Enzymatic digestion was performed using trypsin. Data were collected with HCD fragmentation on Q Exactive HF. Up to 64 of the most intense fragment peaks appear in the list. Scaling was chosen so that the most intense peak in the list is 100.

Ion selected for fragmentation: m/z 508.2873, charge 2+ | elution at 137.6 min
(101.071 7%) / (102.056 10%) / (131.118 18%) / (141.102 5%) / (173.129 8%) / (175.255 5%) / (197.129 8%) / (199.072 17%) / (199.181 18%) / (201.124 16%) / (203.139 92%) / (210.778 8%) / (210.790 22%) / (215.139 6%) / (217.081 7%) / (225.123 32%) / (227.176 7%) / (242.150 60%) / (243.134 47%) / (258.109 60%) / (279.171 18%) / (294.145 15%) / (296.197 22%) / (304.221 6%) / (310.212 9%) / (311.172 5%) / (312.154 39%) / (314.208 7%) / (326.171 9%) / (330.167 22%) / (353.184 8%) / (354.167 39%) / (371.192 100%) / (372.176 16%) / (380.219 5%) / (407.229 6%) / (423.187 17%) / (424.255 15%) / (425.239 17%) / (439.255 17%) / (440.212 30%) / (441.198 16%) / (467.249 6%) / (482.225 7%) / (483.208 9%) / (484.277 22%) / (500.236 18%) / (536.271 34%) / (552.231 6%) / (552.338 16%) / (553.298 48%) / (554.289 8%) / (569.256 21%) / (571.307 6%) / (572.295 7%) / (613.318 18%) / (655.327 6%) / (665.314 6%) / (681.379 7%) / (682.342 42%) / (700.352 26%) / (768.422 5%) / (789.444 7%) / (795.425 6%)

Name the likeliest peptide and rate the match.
{"LQELESLIA": 0.99}

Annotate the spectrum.
203.14 (y2 +IA) | 242.15 (b2 +LQ) | 371.19 (b3 +E) | 484.28 (b4 +L) | 613.32 (b5 +E) | 700.35 (b6 +S) | 225.12 (b2-NH3) | 353.18 (b3-H2O) | 354.17 (b3-NH3) | 467.25 (b4-NH3) | 682.34 (b6-H2O) | 795.43 (b7-H2O) | 296.20 (internal SLI-H2O) | 312.15 (internal LES-H2O) | 314.21 (internal SLI) | 330.17 (internal LES) | 372.18 (internal ELE) | 500.24 (internal QELE) | 101.07 (imm Q) | 102.06 (imm E)

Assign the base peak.
At m/z 371.192 the ion is b3, which denotes the first 3 residues (LQE), charge 1+.

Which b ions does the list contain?
b2, b3, b4, b5 and b6.